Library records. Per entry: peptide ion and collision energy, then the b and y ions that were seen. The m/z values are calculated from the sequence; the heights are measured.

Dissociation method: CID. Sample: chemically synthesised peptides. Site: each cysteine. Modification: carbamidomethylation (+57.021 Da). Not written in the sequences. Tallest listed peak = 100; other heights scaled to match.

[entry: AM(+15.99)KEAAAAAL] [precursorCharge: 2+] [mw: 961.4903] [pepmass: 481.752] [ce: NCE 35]
• 203.139 → 12 = y2
• 219.080 → 3 = b2
• 274.176 → 4 = y3
• 345.213 → 6 = y4
• 347.175 → 2 = b3
• 372.716 → 1 = y8²⁺
• 380.687 → 27 = b8²⁺
• 416.250 → 100 = y5
• 446.234 → 2 = y9²⁺
• 476.217 → 6 = b4
• 547.254 → 6 = b5
• 616.330 → 2 = y7
• 618.292 → 9 = b6
• 689.329 → 15 = b7
• 744.425 → 7 = y8
• 760.366 → 29 = b8
• 831.403 → 9 = b9

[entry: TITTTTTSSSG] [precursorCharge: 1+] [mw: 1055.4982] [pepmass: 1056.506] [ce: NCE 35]
• 438.183 → 9 = y5
• 518.282 → 13 = b5
• 539.231 → 35 = y6
• 619.330 → 17 = b6
• 640.278 → 39 = y7
• 720.377 → 43 = b7
• 741.326 → 48 = y8
• 807.409 → 65 = b8
• 842.374 → 100 = y9
• 894.441 → 52 = b9
• 981.474 → 74 = b10

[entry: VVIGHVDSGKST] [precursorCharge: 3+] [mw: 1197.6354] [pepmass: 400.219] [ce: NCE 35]
• 199.144 → 15 = b2
• 415.704 → 3 = y8²⁺
• 444.215 → 9 = y9²⁺
• 479.246 → 1 = y5
• 500.757 → 100 = y10²⁺
• 550.291 → 13 = y11²⁺

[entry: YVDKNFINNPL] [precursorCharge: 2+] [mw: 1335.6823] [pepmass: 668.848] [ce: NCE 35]
• 229.155 → 64 = y2
• 263.139 → 8 = b2
• 343.198 → 22 = y3
• 378.166 → 5 = b3
• 440.732 → 5 = b7²⁺
• 457.241 → 32 = y4
• 506.261 → 6 = b4
• 537.783 → 7 = y9²⁺
• 554.775 → 12 = b9²⁺
• 570.325 → 20 = y5
• 587.317 → 3 = y10²⁺
• 603.301 → 37 = b10²⁺
• 620.304 → 12 = b5
• 717.393 → 10 = y6
• 767.372 → 33 = b6
• 831.436 → 7 = y7
• 880.456 → 74 = b7
• 959.531 → 6 = y8
• 994.499 → 41 = b8
• 1074.558 → 50 = y9
• 1108.542 → 100 = b9